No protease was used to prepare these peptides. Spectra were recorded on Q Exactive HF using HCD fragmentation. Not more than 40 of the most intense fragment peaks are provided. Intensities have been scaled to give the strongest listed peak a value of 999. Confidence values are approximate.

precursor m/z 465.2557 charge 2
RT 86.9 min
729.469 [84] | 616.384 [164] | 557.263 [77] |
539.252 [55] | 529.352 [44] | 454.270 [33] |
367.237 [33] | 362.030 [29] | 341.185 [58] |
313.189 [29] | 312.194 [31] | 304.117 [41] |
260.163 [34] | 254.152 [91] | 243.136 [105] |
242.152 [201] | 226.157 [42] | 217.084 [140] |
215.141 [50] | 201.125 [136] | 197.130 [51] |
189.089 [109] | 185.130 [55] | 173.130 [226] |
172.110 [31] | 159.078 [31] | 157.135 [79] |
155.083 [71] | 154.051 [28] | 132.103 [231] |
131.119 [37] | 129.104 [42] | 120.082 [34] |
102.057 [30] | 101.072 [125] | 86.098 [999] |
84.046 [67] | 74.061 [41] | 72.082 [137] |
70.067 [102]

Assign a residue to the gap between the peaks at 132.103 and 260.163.
A residue mass of 128.059, that of glutamine (Q), matches the observed gap of 128.060.

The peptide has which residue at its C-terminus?
L/I = leucine or isoleucine.

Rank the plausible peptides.
SESPGVLQL
Posterior probability: 99%

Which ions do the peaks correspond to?
70.07 P immonium
72.08 V immonium
84.05 E-H2O immonium
86.10 L/I immonium
101.07 Q immonium
102.06 E immonium
132.10 y1
155.08 internal PG
189.09 a2
217.08 b2
242.15 y2-H2O
243.14 y2-NH3
254.15 internal PGV
260.16 y2
304.12 b3
341.19 internal SPGV
367.24 internal PGVL
539.25 b6-H2O
557.26 b6